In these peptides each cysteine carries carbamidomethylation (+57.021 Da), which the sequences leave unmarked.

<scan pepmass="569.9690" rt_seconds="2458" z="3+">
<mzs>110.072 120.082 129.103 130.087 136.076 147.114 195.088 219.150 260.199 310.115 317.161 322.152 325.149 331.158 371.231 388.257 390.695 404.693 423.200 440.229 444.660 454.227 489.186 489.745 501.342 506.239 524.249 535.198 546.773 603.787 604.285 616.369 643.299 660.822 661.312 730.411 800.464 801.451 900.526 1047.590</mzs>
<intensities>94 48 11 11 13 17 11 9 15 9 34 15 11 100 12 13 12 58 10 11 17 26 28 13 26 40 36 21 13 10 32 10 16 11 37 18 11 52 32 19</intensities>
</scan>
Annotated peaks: immonium H (110.072) | immonium F (120.082) | y1-H2O (129.103) | y1-NH3 (130.087) | y1 (147.114) | b2 (195.088) | y2 (260.199) | b3 (310.115) | b6-H2O 2+ (322.152) | b6 2+ (331.158) | y3-NH3 (371.231) | y3 (388.257) | b7 2+ (404.693) | b4 (423.200) | b8 2+ (454.227) | b9 2+ (489.745) | y4 (501.342) | b5-H2O (506.239) | b5 (524.249) | b10 2+ (546.773) | b11 2+ (604.285) | y5 (616.369) | b6-H2O (643.299) | b12 2+ (660.822) | b6 (661.312) | y6 (730.411) | y7 (801.451) | y8 (900.526) | y9 (1047.590)
Best hit: HGDLTHFVANN(deam)LQLK - firm
PTMs: deamidation on N11; Calculated mass: 1706.8740 Da; Explained intensity: 82%; Backbone bonds with an ion: 13 of 14; Protein match: BLOC-1-related complex subunit 6 (BORCS6, Q96GS4); Neutral mass: 1706.885 Da; Stretches of unproven order: H1-G2

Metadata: Sample from Homo sapiens. Proteins were digested with trypsin. The spectra were recorded with HCD fragmentation.